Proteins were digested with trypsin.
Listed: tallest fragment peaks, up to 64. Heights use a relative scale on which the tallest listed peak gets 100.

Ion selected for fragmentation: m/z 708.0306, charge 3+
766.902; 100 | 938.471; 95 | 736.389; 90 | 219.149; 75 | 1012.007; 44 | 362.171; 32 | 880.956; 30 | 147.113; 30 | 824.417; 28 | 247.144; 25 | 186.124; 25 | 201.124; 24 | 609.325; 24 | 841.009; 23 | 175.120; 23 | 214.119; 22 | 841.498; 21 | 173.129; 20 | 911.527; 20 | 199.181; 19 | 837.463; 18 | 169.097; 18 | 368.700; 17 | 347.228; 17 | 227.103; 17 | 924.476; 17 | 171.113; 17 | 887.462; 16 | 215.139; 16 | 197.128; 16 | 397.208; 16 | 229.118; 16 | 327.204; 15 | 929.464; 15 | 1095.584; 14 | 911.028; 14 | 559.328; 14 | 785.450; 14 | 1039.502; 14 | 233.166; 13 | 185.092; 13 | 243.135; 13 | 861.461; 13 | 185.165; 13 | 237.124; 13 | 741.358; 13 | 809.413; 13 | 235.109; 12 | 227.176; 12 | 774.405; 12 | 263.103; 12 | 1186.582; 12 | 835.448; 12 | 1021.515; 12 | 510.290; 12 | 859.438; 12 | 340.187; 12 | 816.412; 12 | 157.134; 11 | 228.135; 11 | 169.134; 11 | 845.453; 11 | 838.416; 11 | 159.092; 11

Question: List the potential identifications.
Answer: VFDIDPVRDEVLDFDTVK
Probability: 0.99
Other contenders: none

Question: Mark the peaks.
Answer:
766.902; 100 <y13++> | 938.471; 95 <y16++> | 736.389; 90 <?> | 219.149; 75 <a2+> | 1012.007; 44 <y17++> | 362.171; 32 <b3+> | 880.956; 30 <y15++> | 147.113; 30 <y1+> | 824.417; 28 <y14++> | 247.144; 25 <b2+> | 186.124; 25 <?> | 201.124; 24 <int TV> | 609.325; 24 <y5+> | 841.009; 23 <?> | 175.120; 23 <?> | 214.119; 22 <?> | 841.498; 21 <?> | 173.129; 20 <int TV-CO> | 911.527; 20 <?> | 199.181; 19 <?> | 837.463; 18 <?> | 169.097; 18 <?> | 368.700; 17 <?> | 347.228; 17 <y3+> | 227.103; 17 <?> | 924.476; 17 <?> | 171.113; 17 <?> | 887.462; 16 <?> | 215.139; 16 <?> | 197.128; 16 <int PV> | 397.208; 16 <?> | 229.118; 16 <int DI> | 327.204; 15 <?> | 929.464; 15 <y16-H2O++> | 1095.584; 14 <?> | 911.028; 14 <?> | 559.328; 14 <?> | 785.450; 14 <?> | 1039.502; 14 <?> | 233.166; 13 <?> | 185.092; 13 <?> | 243.135; 13 <?> | 861.461; 13 <?> | 185.165; 13 <?> | 237.124; 13 <?> | 741.358; 13 <?> | 809.413; 13 <?> | 235.109; 12 <int FD-CO> | 227.176; 12 <?> | 774.405; 12 <?> | 263.103; 12 <int FD> | 1186.582; 12 <b10+> | 835.448; 12 <?> | 1021.515; 12 <?> | 510.290; 12 <?> | 859.438; 12 <?> | 340.187; 12 <?> | 816.412; 12 <?> | 157.134; 11 <?> | 228.135; 11 <?> | 169.134; 11 <int PV-CO> | 845.453; 11 <?> | 838.416; 11 <?> | 159.092; 11 <?>

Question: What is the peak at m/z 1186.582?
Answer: The ion b10+ accounts for m/z 1186.582: the first 10 residues (VFDIDPVRDE), charge 1+.

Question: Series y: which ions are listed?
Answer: y1, y3, y5, y13, y14, y15, y16 and y17.